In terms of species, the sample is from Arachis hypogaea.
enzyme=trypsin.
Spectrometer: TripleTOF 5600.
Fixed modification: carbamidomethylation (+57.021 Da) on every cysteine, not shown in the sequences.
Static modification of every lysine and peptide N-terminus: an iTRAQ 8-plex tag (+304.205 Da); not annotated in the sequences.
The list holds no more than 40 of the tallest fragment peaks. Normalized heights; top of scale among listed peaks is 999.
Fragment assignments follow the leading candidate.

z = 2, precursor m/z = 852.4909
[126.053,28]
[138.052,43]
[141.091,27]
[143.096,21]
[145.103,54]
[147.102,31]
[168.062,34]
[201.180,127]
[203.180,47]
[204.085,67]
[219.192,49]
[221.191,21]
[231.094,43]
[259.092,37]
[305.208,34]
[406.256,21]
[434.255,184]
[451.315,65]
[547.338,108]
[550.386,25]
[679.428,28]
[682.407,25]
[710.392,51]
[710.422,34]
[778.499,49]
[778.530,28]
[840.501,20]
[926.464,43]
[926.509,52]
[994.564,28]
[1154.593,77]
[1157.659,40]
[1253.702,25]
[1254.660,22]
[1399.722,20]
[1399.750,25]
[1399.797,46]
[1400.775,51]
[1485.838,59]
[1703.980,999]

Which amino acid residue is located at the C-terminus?
Lysine, K.

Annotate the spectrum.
{"a1": 406.256, "b1": 434.255, "y1": 451.315, "b2": 547.338, "y2": 550.386, "y3": 679.428, "a3": 682.407, "b3": 710.392, "y4": 778.499, "b5": 926.464, "y6": 994.564, "b7": 1154.593, "y8-17": 1253.702}

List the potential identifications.
ELYSEVEVK [secure]

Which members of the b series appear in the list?
b1, b2, b3, b5 and b7.

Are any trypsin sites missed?
Zero.

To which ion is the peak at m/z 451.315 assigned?
At m/z 451.315: y1, corresponding to the last residue (K), charge 1+.